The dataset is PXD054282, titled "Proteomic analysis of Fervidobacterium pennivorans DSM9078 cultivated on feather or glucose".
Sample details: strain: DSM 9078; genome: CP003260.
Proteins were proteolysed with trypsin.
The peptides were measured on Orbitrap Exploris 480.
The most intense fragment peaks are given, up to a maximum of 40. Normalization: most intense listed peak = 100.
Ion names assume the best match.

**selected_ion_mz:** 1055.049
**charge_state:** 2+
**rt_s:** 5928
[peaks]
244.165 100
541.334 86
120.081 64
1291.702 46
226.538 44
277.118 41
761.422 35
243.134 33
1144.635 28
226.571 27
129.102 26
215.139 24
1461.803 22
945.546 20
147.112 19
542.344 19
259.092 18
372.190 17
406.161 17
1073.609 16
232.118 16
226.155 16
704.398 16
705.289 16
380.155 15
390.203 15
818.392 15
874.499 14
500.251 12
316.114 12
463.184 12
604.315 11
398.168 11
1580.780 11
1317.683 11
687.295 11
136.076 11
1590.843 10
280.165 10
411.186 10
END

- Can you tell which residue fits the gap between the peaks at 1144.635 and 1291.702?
  Subtraction gives 147.067, which matches the residue mass of phenylalanine (F) (147.068).

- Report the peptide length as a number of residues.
  It contains 19 residues.

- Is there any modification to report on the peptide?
  Nope.

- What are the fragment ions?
  120.081 [imm F], 129.102 [y_1-H2O], 136.076 [imm Y], 147.112 [y_1], 215.139 [a_2], 226.155 [y_2-H2O], 243.134 [b_2], 244.165 [y_2], 259.092 [int EE], 277.118 [int FE], 316.114 [int EEG], 372.190 [b_3-H2O], 390.203 [b_3], 406.161 [int FEE], 463.184 [int FEEG], 541.334 [y_5], 687.295 [b_6-H2O], 704.398 [y_6], 761.422 [y_7], 818.392 [b_7], 874.499 [y_8], 945.546 [y_9], 1073.609 [y_10], 1144.635 [y_11], 1291.702 [y_12], 1461.803 [y_14], 1590.843 [y_15]

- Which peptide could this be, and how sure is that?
  #1 ELFEEGIFAQAIGYPTVPK (0.99)

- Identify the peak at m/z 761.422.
  m/z 761.422, ion y_7, the last 7 residues (GYPTVPK), charge 1+.

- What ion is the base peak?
  The identity of the m/z 244.165 peak is y_2: the last 2 residues (PK), charge 1+.

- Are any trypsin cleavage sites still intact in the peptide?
  No site was missed.

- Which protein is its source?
  8-amino-7-ketopelargonate synthase (Ferpe_1636, H9UDV1), residues 342 to 360.